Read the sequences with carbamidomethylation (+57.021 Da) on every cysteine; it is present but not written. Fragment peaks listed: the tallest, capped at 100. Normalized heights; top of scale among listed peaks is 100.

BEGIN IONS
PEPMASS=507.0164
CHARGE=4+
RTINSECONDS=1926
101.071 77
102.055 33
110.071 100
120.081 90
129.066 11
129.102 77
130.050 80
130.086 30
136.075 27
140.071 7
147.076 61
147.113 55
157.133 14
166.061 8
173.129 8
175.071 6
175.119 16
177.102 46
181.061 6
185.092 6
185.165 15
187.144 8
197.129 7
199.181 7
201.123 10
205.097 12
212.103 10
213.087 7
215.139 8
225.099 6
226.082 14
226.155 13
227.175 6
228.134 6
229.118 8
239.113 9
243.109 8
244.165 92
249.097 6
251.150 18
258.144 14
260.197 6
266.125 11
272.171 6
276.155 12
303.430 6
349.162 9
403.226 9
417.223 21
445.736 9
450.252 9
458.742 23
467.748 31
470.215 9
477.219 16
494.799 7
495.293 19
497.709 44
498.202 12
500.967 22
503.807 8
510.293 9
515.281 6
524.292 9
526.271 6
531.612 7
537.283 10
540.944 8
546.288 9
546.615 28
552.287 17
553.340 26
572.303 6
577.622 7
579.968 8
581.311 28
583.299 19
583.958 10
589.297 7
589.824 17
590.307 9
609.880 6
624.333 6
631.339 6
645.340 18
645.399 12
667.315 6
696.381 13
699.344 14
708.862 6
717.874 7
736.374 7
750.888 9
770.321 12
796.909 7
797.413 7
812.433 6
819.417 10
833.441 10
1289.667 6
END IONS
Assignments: y1 at 147.076; y6 at 736.374; y9++ at 546.288; b2 at 205.097; b4 at 470.215; b5 at 583.299; b6 at 696.381; b7 at 833.441; b7++ at 417.223; b8++ at 467.748; b9++ at 524.292; b10++ at 581.311; b11 at 1289.667; b11++ at 645.340; b13++ at 750.888; b14++ at 819.417; b14+++ at 546.615; b15+++ at 589.297; y1-H2O at 129.066; y1-NH3 at 130.050; b8-H2O++ at 458.742; b9-H2O++ at 515.281; b10-H2O++ at 572.303; a2 at 177.102; int(PNH) at 349.162; int(QPNH) at 477.219; int(PNHQL) at 590.307; immonium Q at 101.071; immonium H at 110.071; immonium F at 120.081
Best candidate: GFQHLLHTLNQPNHQLQ 0.99
PTMs: none
Formula: C90H137N29O25
Precursor error: +1.2 ppm
Matched intensity: 45%
Protein: Alpha-1-antiproteinase (SERPINA1, P34955)
Residues: 117-133
Observed mass: 2024.036 Da
Order taken from the database: G1-F2, Q3-H4, P12-N13

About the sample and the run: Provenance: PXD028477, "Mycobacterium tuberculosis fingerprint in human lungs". The study covers Homo sapiens and Mycobacterium tuberculosis H37Rv. EBC lyophilised; 35 µg protein in 5% SDS, TCEP/chloroacetamide, S-Trap trypsin digestion; nanoLC C18 50 cm, 60 min gradient, Q Exactive HF-X DDA top12 HCD; Mascot search against human and M. tuberculosis H37Rv. Conditions of this sample: material: exhaled breath condensate; extract: total protein, trypsin digest. Proteolytic enzyme: trypsin. Acquired on Q Exactive HF-X.